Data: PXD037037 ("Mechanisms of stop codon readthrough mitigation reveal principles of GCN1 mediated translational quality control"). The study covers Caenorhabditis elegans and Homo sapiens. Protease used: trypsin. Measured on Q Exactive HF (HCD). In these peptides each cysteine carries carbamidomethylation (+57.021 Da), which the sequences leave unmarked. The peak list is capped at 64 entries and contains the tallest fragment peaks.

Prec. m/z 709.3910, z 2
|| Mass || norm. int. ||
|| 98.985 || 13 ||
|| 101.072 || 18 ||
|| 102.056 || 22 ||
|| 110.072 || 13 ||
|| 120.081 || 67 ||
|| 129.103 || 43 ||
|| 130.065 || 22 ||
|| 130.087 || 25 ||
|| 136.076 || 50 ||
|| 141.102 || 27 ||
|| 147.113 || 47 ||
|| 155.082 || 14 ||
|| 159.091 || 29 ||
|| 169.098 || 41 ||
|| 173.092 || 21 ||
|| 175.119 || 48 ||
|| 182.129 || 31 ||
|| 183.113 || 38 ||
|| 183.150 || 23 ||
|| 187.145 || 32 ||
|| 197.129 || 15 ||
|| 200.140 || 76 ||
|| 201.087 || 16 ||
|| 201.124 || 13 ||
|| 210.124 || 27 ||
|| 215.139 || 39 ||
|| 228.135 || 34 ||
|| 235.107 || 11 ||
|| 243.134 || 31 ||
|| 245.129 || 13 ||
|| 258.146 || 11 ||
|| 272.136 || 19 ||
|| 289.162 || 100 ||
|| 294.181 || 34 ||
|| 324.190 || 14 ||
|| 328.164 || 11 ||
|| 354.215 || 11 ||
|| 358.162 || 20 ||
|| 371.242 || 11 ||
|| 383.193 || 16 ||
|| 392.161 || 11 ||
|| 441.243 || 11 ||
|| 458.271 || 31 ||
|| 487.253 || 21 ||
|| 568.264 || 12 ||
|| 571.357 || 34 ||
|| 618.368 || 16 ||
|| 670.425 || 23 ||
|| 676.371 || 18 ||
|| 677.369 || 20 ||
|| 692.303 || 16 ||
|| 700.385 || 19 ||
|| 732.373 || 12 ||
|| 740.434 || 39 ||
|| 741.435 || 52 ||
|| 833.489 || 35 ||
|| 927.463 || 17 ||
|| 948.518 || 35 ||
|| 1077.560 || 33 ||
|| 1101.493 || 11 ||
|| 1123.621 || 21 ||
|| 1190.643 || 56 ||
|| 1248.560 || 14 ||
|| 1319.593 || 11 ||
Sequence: QVLEDYVISPVR [almost certain]
Precursor mass error: +4.3 ppm
Bonds covered: 9 of 11
Observed mass: 1416.767 Da
Stretches of unproven order: Q1-V2, P10-V11
Annotated peaks: 101.072 -> a1, 102.056 -> immonium E, 136.076 -> immonium Y, 175.119 -> y1, 200.140 -> a2, 210.124 -> b2-18, 228.135 -> b2, 324.190 -> b3-17, 354.215 -> y3-17, 358.162 -> LED internal, 371.242 -> y3, 441.243 -> y4-17, 458.271 -> y4, 568.264 -> b5-17, 571.357 -> y5, 670.425 -> y6, 700.385 -> precursor-18^2, 833.489 -> y7, 948.518 -> y8, 1077.560 -> y9, 1190.643 -> y10